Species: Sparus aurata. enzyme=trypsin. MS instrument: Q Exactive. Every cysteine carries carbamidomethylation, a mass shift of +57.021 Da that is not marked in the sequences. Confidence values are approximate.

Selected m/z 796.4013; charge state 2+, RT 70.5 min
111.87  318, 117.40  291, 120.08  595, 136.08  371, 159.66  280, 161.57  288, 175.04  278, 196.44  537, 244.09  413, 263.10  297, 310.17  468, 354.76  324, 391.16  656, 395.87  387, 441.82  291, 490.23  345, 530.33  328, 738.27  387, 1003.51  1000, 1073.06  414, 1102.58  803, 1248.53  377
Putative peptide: FDQVVTYQTTVYK
P(correct): 90%
Modified residues: none
Molecular formula: C74H110N16O23
Calculated mass: 1590.7930 Da
Bonds covered: 5 of 12
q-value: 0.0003
Observed mass: 1590.788 Da
Fragment assignments: 120.08 is immonium F, 136.08 is immonium Y, 244.09 is internal-DQ, 263.10 is b(2), 310.17 is y(2), 391.16 is b(3), 490.23 is b(4), 1003.51 is y(8), 1102.58 is y(9)